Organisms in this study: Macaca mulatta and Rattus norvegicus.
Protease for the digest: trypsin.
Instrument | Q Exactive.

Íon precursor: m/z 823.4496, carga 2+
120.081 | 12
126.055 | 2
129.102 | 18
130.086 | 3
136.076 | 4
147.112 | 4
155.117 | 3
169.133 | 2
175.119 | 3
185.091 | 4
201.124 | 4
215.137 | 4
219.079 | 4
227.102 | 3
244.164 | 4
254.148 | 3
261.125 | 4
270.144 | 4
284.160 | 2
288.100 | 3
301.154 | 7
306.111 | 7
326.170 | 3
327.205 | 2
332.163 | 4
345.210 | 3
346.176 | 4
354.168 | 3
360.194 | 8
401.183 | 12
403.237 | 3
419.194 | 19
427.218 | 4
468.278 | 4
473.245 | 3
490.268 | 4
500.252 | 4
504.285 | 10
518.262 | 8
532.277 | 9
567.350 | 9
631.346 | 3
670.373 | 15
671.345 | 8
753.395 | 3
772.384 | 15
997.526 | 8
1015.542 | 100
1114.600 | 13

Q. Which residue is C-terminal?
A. Lysine, i.e. K.

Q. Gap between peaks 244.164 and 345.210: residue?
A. With a residue mass of 101.048, threonine (T) matches the gap of 101.046.

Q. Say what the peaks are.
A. y1 +K 147.112, y2 +P 244.164, y3 +T 345.210, y6 +PEV 670.373, y9 +PFT 1015.542, y10 +V 1114.600, b2 +LS 201.124, b4 +AM(ox) 419.194, b5 +L 532.277, b6 +V 631.346, y1-H2O 129.102, y1-NH3 130.086, y9-H2O 997.526, b3-H2O 254.148, b4-H2O 401.183, b5-CH4SO 468.278, b6-CH4SO 567.350, a5 504.285, int. AM(ox) 219.079, int. PE 227.102, int. M(ox)L 261.125, int. SAM(ox)-H2O 288.100, int. SAM(ox) 306.111, int. PEV 326.170, int. AM(ox)L 332.163, int. PFT 346.176, int. M(ox)LV 360.194, int. TPEV 427.218, Imm-F 120.081

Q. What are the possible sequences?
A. LSAM(ox)LVPFTPEVTPK (secure, 99%)

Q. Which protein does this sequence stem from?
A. High mobility group nucleosome binding domain 5 (HMGN5, F7G387, Macaca mulatta), residues 23 to 37; number of other genes with the same peptide: 1.

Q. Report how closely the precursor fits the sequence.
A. The computed m/z is 823.4471; the error is therefore +3.0 ppm.

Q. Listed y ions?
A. y1, y2, y3, y6, y9 and y10.